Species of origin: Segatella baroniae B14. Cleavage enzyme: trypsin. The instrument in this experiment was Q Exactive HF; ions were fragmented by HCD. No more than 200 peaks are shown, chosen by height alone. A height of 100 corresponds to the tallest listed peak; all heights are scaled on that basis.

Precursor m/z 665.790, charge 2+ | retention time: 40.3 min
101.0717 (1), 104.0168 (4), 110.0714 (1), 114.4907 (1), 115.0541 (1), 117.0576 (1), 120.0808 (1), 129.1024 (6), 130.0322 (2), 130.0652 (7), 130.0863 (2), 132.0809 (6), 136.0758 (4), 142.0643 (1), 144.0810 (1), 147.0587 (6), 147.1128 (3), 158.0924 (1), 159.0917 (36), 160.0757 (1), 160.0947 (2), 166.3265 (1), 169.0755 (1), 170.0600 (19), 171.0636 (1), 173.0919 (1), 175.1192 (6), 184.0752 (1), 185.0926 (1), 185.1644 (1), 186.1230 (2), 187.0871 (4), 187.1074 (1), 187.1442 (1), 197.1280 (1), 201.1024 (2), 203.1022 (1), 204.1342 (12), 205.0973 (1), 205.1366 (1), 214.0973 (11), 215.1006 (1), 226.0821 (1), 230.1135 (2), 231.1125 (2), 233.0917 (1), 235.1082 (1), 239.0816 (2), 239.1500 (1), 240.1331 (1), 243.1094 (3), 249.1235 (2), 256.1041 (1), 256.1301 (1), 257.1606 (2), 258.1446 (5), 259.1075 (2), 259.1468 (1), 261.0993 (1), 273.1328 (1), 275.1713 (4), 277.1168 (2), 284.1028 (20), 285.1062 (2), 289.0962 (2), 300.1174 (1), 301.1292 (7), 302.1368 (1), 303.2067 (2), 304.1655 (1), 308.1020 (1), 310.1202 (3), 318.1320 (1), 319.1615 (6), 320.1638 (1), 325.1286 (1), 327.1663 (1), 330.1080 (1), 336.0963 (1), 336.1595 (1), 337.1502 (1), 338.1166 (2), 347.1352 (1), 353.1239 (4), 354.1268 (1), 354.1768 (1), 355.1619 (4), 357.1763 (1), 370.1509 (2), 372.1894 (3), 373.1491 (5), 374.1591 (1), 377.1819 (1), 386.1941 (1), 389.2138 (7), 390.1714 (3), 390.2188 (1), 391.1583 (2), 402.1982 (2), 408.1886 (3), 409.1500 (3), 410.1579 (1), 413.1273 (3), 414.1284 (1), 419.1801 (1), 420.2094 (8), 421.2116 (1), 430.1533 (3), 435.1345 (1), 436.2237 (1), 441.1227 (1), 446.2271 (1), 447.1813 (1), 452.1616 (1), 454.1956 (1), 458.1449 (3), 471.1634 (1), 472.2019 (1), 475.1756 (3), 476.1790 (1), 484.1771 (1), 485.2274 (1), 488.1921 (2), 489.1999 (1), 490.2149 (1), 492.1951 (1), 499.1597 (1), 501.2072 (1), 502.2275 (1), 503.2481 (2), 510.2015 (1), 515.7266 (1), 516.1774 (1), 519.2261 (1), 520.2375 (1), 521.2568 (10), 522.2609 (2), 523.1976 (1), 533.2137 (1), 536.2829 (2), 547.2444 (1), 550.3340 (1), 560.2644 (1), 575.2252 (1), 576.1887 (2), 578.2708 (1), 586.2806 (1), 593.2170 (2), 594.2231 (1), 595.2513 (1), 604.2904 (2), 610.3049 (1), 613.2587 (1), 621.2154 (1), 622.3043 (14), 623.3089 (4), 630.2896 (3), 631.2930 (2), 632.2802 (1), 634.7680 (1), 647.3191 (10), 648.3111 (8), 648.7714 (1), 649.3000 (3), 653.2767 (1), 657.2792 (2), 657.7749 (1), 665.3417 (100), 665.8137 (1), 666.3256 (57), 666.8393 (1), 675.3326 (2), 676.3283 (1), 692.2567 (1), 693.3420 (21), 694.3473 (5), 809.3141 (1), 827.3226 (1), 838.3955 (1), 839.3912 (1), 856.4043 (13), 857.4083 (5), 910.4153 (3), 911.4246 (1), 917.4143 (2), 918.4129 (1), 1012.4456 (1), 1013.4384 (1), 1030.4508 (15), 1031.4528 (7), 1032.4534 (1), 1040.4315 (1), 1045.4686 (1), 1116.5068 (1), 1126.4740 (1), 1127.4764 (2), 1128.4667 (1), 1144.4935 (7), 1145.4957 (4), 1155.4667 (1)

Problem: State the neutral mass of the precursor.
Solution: 1329.565 Da. Working: subtract the proton mass 1.00728 from the m/z, then multiply by 2.

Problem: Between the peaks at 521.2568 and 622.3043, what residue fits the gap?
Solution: The match is threonine (T): gap 101.0475, residue mass 101.0477.

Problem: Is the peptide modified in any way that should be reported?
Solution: Yes, it has propionamide on C3.

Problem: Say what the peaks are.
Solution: 147.1128 is y1, 204.1342 is y2, 319.1615 is y3, 420.2094 is y4, 521.2568 is y5, 622.3043 is y6, 693.3420 is y7, 856.4043 is y8, 1030.4508 is y9, 515.7266 is y9^2+, 1144.4935 is y10, 301.1292 is b2, 475.1756 is b3, 129.1024 is y1-H2O, 130.0863 is y1-NH3, 186.1230 is y2-H2O, 187.1074 is y2-NH3, 302.1368 is y3-NH3, 402.1982 is y4-H2O, 503.2481 is y5-H2O, 604.2904 is y6-H2O, 675.3326 is y7-H2O, 838.3955 is y8-H2O, 1012.4456 is y9-H2O, 1126.4740 is y10-H2O, 1127.4764 is y10-NH3, 284.1028 is b2-NH3, 458.1449 is b3-NH3, 621.2154 is b4-NH3, 273.1328 is a2, 447.1813 is a3, 657.2792 is parent-NH3^2+, 173.0919 is int. AT, 185.0926 is int. TT-H2O, 203.1022 is int. TT, 235.1082 is int. YA, 261.0993 is int. NC(pam)-CO, 289.0962 is int. NC(pam), 300.1174 is int. TTD-H2O, 310.1202 is int. C(pam)Y-CO, 318.1320 is int. TTD, 338.1166 is int. C(pam)Y, 419.1801 is int. TTTD, 452.1616 is int. NC(pam)Y, 510.2015 is int. C(pam)YAT, 523.1976 is int. NC(pam)YA, 136.0758 is Imm-Y, 159.0917 is Imm-W, 160.0947 is Imm-W M+1, 205.1366 is y2 M+1, 285.1062 is b2-NH3 M+1, 320.1638 is y3 M+1, 421.2116 is y4 M+1, 476.1790 is b3 M+1, 522.2609 is y5 M+1, 623.3089 is y6 M+1, 657.7749 is parent-NH3^2+ M+1, 694.3473 is y7 M+1, 839.3912 is y8-H2O M+1, 857.4083 is y8 M+1, 1031.4528 is y9 M+1, 1032.4534 is y9 M+2, 1145.4957 is y10 M+1

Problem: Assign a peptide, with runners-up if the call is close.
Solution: WNC(pam)YATTTDGK (90%)

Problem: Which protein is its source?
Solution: Uncharacterized protein (PBR_0730, D8DT51), residues 24 to 34.

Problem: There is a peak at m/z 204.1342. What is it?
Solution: At m/z 204.1342: y2, corresponding to the last 2 residues (GK), charge 1+.

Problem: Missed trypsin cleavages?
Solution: None were missed.

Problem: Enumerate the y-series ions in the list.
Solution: y1, y2, y3, y4, y5, y6, y7, y8, y9 and y10.